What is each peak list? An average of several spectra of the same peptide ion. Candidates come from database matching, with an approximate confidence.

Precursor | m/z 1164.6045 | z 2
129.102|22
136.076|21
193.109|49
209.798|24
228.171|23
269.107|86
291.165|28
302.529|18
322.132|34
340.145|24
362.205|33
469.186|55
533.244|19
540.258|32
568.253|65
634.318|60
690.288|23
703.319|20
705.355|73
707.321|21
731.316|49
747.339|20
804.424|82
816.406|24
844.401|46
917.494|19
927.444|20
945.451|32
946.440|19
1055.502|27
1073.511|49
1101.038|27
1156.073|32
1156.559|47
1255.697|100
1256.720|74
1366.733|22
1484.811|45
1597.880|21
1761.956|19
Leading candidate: HMAEVYLTQPIQIVAGSQAGSK (prob. 0.99)
Stretches of unproven order: H1-M2, P10-Q12, G16-Q18, G20-K22
Annotation: 129.10 [y1-H2O], 136.08 [imm(Y)], 269.11 [b2], 291.17 [y3], 322.13 [b3-H2O], 340.15 [b3], 362.21 [y4], 469.19 [b4], 540.26 [a5], 568.25 [b5], 634.32 [y7], 703.32 [a6], 705.36 [y8], 731.32 [b6], 804.42 [y9], 816.41 [a7], 844.40 [b7], 917.49 [y10], 927.44 [b8-H2O], 945.45 [b8], 946.44 [b8 iso1], 1055.50 [b9-H2O], 1073.51 [b9], 1156.07 [precursor-NH3 2+], 1156.56 [precursor-NH3 2+ iso1], 1255.70 [y13], 1256.72 [y13 iso1], 1366.73 [y14-NH3], 1484.81 [y15], 1597.88 [y16]

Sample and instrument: The specimen is from Escherichia coli. Fragmentation was done with HCD.